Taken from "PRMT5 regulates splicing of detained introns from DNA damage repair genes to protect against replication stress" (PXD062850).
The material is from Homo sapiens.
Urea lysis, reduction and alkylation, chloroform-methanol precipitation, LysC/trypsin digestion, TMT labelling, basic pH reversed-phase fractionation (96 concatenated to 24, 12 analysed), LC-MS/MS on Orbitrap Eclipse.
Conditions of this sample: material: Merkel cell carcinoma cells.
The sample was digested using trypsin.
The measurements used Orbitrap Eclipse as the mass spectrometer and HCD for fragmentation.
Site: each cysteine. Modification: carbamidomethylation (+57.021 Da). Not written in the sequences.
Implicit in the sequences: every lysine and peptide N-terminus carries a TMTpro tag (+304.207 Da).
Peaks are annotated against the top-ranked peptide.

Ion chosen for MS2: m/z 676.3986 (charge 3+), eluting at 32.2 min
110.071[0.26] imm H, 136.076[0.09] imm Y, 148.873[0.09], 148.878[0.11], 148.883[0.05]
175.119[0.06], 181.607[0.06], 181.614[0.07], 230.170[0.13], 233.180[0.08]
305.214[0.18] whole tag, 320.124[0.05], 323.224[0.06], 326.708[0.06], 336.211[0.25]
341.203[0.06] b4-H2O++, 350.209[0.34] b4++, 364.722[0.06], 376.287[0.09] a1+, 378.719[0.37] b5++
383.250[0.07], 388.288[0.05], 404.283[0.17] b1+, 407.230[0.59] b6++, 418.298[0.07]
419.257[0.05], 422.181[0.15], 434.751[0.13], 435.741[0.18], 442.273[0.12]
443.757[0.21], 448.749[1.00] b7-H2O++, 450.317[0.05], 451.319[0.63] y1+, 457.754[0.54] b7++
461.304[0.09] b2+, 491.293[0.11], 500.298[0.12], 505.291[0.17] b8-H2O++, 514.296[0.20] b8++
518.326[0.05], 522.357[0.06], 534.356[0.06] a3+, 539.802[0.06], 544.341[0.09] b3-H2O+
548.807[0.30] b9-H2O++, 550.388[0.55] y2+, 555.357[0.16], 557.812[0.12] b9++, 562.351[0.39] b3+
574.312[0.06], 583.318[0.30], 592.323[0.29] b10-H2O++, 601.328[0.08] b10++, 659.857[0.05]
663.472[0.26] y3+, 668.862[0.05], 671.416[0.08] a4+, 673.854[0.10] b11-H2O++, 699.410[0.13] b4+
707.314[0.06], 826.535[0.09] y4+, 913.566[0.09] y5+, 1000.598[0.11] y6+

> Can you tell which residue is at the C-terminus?
K, that is, lysine.

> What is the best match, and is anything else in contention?
VGTHGGTLSSYIVK
Confidence: very high

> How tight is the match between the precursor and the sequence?
m/z calculated: 676.3976. Resulting error: +1.6 ppm.

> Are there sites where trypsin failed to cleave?
There are none.